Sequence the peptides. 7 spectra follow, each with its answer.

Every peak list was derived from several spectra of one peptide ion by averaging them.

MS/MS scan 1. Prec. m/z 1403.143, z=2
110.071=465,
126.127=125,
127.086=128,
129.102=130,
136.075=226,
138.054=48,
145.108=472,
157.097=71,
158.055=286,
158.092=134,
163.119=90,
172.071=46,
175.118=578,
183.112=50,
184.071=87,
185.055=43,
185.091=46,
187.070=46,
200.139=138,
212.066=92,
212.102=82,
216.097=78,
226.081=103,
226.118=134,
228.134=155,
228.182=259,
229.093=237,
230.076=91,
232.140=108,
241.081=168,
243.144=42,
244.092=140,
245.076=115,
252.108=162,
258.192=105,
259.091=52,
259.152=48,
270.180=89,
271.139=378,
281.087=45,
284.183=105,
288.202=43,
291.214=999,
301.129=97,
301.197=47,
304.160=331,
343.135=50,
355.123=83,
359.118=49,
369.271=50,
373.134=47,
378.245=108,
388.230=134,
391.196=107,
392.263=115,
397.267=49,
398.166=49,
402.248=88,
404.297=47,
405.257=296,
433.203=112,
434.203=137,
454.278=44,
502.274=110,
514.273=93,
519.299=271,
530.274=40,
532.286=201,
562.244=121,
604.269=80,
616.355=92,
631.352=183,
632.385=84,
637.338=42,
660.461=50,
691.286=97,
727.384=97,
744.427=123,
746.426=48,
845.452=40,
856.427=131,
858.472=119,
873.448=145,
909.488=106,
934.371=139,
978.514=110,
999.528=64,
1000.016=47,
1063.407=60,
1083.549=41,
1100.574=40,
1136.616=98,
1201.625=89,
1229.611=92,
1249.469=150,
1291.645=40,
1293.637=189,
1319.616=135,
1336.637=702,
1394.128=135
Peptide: [iTRAQ4plex]-RISENEVQEVVEGEENEEEEER
Match confidence: 0.99
Competing matches: none close
Stretches of unproven order: R1-E6, V7-Q8, V10-E12, G13-E14, N16-E17
Peak annotations: 145.108 whole tag | 158.092 y1-NH3 | 175.118 y1 | 304.160 y2 | 397.267 b2-NH3 | 433.203 y3 | 562.244 y4 | 691.286 y5 | 727.384 b5-NH3 | 845.452 a6 | 856.427 b6-NH3 | 873.448 b6 | 934.371 y7 | 1063.407 y8 | 1083.549 b8-NH3 | 1100.574 b8 | 1201.625 a9 | 1229.611 b9 | 1249.469 y10 | 1394.128 precursor-H2O++

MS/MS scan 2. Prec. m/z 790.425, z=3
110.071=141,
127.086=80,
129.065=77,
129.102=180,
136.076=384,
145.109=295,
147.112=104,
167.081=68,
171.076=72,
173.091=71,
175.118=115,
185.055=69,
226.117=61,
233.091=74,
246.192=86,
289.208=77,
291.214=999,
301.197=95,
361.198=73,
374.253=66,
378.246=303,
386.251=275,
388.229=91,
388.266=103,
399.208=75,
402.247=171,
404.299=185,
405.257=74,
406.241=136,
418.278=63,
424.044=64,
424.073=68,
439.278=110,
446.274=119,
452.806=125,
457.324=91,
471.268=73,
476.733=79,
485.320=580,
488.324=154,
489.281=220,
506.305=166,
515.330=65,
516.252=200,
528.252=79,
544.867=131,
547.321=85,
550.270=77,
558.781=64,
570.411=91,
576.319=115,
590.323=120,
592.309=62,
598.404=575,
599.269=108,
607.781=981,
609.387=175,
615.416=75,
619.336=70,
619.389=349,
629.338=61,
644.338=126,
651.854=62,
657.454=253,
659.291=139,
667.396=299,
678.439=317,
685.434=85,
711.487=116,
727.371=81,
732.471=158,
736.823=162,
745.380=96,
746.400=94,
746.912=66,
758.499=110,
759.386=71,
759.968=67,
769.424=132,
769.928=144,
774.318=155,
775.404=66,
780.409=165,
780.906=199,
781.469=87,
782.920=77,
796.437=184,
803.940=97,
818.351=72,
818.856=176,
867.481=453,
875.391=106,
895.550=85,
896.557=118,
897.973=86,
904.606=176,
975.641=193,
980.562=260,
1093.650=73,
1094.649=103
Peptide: [iTRAQ4plex]-STIESTNC[Carbamidomethyl]DEIALLK[iTRAQ4plex]DK[iTRAQ4plex]
Match confidence: 0.99
Competing matches: none close
Stretches of unproven order: S1-I3, S5-T6, C8-D9
Peak annotations: 145.109 whole tag | 291.214 y1 | 388.229 y2-H2O | 406.241 y2 | 418.278 a3 | 446.274 b3 | 452.806 y5++ | 488.324 y6++ | 544.867 y7++ | 570.411 ALLK[iTRAQ4plex] internal | 609.387 y8++ | 644.338 b5-H2O | 678.439 y3 | 745.380 b6-H2O | 746.912 y10++ | 803.940 y11++ | 897.973 y13++ | 904.606 y5 | 975.641 y6

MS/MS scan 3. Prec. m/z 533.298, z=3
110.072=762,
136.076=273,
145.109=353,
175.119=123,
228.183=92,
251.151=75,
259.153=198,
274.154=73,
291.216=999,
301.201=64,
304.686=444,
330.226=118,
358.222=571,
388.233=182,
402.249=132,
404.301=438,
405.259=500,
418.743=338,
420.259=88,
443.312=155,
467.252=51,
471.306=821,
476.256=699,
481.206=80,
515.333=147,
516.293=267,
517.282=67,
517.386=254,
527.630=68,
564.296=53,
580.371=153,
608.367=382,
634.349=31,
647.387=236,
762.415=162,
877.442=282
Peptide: [iTRAQ4plex]-NVIHIDDIENK[iTRAQ4plex]
Match confidence: 0.99
Competing matches: none close
Stretches of unproven order: I8-E9
Peak annotations: 110.072 imm. H | 145.109 whole tag | 251.151 IH internal | 259.153 b1 | 291.216 y1 | 304.686 b4++ | 330.226 a2 | 358.222 b2 | 388.233 y2-NH3 | 405.259 y2 | 418.743 b6++ | 443.312 a3 | 467.252 b7-H2O++ | 471.306 b3 | 476.256 b7++ | 481.206 HIDD internal | 516.293 y3-H2O | 564.296 y8++ | 580.371 a4 | 608.367 b4 | 647.387 y4 | 762.415 y5 | 877.442 y6

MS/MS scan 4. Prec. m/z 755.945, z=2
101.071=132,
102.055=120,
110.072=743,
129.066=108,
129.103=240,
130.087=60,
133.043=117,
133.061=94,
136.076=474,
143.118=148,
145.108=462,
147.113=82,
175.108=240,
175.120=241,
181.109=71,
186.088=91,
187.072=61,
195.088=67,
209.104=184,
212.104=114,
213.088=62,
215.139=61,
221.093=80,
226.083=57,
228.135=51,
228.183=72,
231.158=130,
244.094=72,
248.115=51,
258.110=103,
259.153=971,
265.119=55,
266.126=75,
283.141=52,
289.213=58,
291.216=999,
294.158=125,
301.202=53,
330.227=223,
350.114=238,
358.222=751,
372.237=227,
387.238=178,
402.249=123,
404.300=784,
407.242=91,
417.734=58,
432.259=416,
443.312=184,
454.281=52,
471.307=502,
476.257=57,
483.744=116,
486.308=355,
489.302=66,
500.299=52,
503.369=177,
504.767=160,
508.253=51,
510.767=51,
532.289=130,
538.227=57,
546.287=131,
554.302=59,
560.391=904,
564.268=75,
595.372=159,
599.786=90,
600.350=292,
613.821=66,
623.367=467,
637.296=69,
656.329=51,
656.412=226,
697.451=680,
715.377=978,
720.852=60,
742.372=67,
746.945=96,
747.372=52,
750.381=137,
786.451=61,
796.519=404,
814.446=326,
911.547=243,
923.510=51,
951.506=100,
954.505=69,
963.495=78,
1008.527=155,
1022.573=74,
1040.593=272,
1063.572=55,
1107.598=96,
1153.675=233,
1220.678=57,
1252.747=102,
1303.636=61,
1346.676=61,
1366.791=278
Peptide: [iTRAQ4plex]-NVLEDVHGVLK[iTRAQ4plex]
Match confidence: 0.99
Competing matches: none close
Stretches of unproven order: none
Peak annotations: 102.055 imm. E | 110.072 imm. H | 145.108 whole tag | 195.088 HG internal | 231.158 a1 | 259.153 b1 | 291.216 y1 | 294.158 VHG internal | 330.227 a2 | 358.222 b2 | 404.300 y2 | 407.242 HGVL internal | 443.312 a3 | 454.281 b3-NH3 | 471.307 b3 | 476.257 b7++ | 503.369 y3 | 504.767 b8++ | 554.302 b9++ | 560.391 y4 | 600.350 b4 | 697.451 y5 | 715.377 b5 | 746.945 precursor-H2O++ | 786.451 a6 | 796.519 y6 | 814.446 b6 | 911.547 y7 | 923.510 a7 | 951.506 b7 | 1008.527 b8 | 1022.573 y8-H2O | 1040.593 y8 | 1107.598 b9 | 1153.675 y9 | 1220.678 b10 | 1252.747 y10

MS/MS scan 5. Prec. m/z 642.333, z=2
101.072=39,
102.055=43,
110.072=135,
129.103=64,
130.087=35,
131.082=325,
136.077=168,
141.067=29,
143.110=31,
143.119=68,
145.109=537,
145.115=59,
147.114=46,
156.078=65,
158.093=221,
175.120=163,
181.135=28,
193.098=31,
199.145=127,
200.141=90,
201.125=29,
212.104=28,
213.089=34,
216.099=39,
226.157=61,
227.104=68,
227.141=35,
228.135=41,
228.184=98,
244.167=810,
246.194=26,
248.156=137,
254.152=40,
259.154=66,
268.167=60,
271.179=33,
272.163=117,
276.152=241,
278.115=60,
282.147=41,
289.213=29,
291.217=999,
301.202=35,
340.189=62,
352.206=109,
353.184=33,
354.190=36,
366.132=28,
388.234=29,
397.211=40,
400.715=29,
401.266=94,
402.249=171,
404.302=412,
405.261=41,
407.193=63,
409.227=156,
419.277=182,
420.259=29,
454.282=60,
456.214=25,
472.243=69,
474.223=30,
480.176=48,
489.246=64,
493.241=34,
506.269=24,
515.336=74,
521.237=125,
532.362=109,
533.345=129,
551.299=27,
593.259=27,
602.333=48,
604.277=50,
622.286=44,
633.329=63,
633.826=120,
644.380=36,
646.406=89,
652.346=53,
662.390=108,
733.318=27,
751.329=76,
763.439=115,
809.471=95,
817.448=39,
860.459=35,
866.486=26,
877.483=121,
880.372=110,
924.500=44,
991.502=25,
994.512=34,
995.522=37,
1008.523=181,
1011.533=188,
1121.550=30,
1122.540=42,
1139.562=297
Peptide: [iTRAQ4plex]-MMNTEELK[iTRAQ4plex]
Match confidence: 0.99
Competing matches: none close
Stretches of unproven order: none
Peak annotations: 102.055 imm. E | 145.109 whole tag | 248.156 a1 | 276.152 b1 | 291.217 y1 | 404.302 y2 | 407.193 b2 | 493.241 a3 | 515.336 y3-H2O | 521.237 b3 | 533.345 y3 | 604.277 b4-H2O | 622.286 b4 | 633.329 precursor-H2O++ | 633.826 precursor-NH3++ | 644.380 y4-H2O | 662.390 y4 | 733.318 b5-H2O | 751.329 b5 | 763.439 y5 | 860.459 y6-NH3 | 877.483 y6 | 880.372 b6 | 991.502 y7-NH3 | 1008.523 y7

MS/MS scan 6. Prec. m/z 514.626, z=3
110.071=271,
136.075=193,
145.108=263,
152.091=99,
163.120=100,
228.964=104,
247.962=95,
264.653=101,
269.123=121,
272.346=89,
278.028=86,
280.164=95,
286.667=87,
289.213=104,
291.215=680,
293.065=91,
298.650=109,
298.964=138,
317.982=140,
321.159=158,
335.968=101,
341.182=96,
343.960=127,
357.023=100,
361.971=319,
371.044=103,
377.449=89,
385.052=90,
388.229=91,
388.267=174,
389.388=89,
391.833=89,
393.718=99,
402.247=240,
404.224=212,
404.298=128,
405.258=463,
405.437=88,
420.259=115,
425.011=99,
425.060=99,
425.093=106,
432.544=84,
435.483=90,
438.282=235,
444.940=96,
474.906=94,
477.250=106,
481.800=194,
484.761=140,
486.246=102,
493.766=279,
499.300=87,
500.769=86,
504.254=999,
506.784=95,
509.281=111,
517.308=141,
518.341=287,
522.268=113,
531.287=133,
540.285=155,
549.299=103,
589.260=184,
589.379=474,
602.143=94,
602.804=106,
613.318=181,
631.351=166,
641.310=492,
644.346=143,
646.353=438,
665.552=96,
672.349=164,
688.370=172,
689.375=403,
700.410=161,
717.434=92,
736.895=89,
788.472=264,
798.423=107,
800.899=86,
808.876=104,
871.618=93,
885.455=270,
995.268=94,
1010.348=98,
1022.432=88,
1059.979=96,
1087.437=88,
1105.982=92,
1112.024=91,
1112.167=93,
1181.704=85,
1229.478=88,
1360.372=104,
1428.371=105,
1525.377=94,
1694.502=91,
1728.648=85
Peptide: [iTRAQ4plex]-SGTNHLAQAINK[iTRAQ4plex]
Match confidence: 0.99
Competing matches: none close
Stretches of unproven order: S1-N4
Peak annotations: 110.071 imm. H | 145.108 whole tag | 291.215 y1 | 321.159 b5++ | 388.229 y2-NH3 | 405.258 y2 | 477.250 b8++ | 486.246 b4-H2O | 504.254 b4 | 518.341 y3 | 589.379 y4 | 613.318 a5 | 641.310 b5 | 700.410 y5-NH3 | 717.434 y5 | 788.472 y6

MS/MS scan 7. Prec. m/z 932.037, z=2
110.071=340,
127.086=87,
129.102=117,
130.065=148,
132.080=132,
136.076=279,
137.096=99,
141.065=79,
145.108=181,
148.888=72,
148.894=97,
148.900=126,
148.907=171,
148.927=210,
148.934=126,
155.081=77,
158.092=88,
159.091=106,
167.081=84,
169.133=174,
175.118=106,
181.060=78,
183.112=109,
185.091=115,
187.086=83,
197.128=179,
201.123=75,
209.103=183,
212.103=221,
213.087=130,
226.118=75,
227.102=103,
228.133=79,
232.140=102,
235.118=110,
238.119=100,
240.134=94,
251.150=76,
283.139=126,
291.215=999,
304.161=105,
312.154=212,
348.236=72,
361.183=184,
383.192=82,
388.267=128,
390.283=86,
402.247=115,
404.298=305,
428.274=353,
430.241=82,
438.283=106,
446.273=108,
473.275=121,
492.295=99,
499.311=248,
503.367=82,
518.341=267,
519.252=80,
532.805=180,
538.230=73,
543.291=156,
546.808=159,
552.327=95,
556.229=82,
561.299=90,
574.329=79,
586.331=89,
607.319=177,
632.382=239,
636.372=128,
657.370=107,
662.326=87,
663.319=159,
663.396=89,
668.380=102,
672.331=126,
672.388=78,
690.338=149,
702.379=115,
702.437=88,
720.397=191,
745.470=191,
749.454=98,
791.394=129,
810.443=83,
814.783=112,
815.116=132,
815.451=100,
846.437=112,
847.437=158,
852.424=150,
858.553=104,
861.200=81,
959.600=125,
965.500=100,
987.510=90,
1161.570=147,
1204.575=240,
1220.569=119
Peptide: [iTRAQ4plex]-SELSETLTILNNLK[iTRAQ4plex]
Match confidence: 0.99
Competing matches: none close
Stretches of unproven order: L3-S4
Peak annotations: 145.108 whole tag | 232.140 b1 | 291.215 y1 | 361.183 b2 | 404.298 y2 | 446.273 a3 | 518.341 y3 | 543.291 b4-H2O | 561.299 b4 | 632.382 y4 | 672.331 b5-H2O | 690.338 b5 | 745.470 y5 | 791.394 b6 | 858.553 y6 | 959.600 y7 | 987.510 b8-H2O

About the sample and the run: The sample originates from Plasmodium falciparum. Fragmentation was carried out by HCD.